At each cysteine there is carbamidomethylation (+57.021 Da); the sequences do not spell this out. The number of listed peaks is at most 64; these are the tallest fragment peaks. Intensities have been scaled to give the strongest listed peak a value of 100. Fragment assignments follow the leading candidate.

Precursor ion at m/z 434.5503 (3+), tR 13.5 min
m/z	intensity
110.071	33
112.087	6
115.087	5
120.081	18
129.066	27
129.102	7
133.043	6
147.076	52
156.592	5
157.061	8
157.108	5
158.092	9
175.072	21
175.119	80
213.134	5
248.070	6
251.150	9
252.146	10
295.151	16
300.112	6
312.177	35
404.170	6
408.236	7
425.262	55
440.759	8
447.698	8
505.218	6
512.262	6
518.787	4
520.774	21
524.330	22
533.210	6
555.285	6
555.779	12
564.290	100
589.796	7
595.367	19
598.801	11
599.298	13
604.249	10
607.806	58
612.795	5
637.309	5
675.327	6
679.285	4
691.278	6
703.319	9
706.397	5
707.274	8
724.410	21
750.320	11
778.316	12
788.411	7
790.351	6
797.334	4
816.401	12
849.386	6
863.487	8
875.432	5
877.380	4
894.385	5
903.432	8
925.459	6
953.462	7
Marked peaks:
110.071 → immonium H
112.087 → immonium R-NH3
133.043 → immonium C(cam)
147.076 → a2
156.592 → y2^2
157.061 → b2-H2O
157.108 → y1-H2O
158.092 → y1-NH3
175.072 → b2
175.119 → y1
213.134 → y3^2
248.070 → internal-SC
251.150 → internal-LH
295.151 → y2-NH3
312.177 → y2
404.170 → internal-SCR
408.236 → y3-NH3
425.262 → y3
440.759 → y7^2
512.262 → y8-NH3^2
520.774 → y8^2
524.330 → y4
533.210 → internal-SCRE
555.285 → y9-H2O^2
555.779 → y9-NH3^2
564.290 → y9^2
595.367 → y5
598.801 → y10-H2O^2
599.298 → y10-NH3^2
607.806 → y10^2
679.285 → a6
706.397 → y6-H2O
707.274 → b6
724.410 → y6
750.320 → a7
778.316 → b7
849.386 → a8
863.487 → y7-NH3
877.380 → b8
Best hit: SSSCREAVLHR
Confidence in the match: firm
Chemical formula: C51H88N20O18S
Calculated monoisotopic mass: 1300.6306 Da
Mass error: -1.2 ppm
Matched intensity: 78%

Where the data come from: Conditions of this sample: run type: standard. Fragmentation | HCD. These are synthetic peptides, not a digest.